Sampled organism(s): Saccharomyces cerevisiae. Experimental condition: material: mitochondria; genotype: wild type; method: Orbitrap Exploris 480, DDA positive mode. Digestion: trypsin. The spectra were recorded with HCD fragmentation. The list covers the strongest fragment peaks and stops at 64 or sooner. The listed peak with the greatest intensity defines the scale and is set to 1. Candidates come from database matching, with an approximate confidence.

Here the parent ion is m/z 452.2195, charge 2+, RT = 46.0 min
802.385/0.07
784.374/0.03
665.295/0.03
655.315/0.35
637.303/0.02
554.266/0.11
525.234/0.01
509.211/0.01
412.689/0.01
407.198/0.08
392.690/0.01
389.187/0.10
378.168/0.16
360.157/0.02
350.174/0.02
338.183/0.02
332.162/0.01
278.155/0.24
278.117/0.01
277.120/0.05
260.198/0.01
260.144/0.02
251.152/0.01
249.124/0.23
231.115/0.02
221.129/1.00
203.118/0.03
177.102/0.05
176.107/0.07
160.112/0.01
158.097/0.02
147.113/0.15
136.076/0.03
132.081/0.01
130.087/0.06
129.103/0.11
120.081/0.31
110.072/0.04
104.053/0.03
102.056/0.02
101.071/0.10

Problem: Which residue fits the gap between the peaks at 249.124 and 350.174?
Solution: The match is threonine (T): gap 101.050, residue mass 101.048.

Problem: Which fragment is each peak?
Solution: 147.11 y1, 278.16 y2, 407.20 y3, 554.27 y4, 655.32 y5, 802.39 y6, 249.12 b2, 350.17 b3, 129.10 y1-H2O, 130.09 y1-NH3, 260.14 y2-H2O, 389.19 y3-H2O, 637.30 y5-H2O, 784.37 y6-H2O, 392.69 y6-H2O++, 231.12 b2-H2O, 332.16 b3-H2O, 221.13 a2, 277.12 internal-FE, 360.16 internal-TFE-H2O, 378.17 internal-TFE, 509.21 internal-TFEM, 525.23 internal-FTFE, 102.06 imm E, 104.05 imm M, 120.08 imm F

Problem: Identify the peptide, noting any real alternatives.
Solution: TFTFEMK
Confidence: secure, 99%

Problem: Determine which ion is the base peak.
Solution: Assignment for m/z 221.129: a2, i.e. the first 2 residues (TF), charge 1+, minus CO.

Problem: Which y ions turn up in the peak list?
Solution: y1, y2, y3, y4, y5 and y6.